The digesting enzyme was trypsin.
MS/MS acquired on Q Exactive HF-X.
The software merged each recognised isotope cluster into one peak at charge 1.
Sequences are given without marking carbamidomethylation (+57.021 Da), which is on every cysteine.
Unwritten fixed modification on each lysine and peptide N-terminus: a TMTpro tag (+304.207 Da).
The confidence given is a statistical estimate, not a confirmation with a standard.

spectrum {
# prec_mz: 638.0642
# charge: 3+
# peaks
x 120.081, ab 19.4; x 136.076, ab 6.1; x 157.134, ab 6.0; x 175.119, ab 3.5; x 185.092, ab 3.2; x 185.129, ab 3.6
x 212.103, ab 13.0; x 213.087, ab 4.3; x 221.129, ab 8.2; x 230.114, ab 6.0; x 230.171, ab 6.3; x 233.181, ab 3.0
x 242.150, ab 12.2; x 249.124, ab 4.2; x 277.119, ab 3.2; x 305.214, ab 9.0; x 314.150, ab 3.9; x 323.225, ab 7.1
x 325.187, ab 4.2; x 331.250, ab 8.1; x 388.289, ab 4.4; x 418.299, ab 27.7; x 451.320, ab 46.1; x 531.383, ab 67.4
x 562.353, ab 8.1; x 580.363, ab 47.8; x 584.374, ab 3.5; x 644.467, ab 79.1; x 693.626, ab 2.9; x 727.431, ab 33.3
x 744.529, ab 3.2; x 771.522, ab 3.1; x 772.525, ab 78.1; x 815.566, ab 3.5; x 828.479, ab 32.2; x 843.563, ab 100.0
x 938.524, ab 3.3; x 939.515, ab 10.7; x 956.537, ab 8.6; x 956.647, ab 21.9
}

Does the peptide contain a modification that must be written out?
No, nothing to report.

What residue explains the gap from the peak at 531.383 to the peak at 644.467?
A gap of 113.084 fits leucine or isoleucine (L/I), residue mass 113.084.

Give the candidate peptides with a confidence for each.
LLLQAIQTFEK (secure)

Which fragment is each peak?
120.081 (F immonium), 157.134 (int AI-CO), 185.129 (int AI), 212.103 (int QT-H2O), 221.129 (int TF-CO), 230.114 (int QT), 242.150 (int LQ), 249.124 (int TF), 277.119 (int FE), 305.214 (tag ion), 418.299 (b1), 451.320 (y1), 531.383 (b2), 562.353 (y2-H2O), 580.363 (y2), 644.467 (b3), 727.431 (y3), 744.529 (a4), 772.525 (b4), 815.566 (a5), 828.479 (y4), 843.563 (b5), 938.524 (y5-H2O), 939.515 (y5-NH3), 956.537 (y5), 956.647 (b6)

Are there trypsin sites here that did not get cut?
No missed cleavages.

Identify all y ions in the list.
y1, y2, y3, y4 and y5.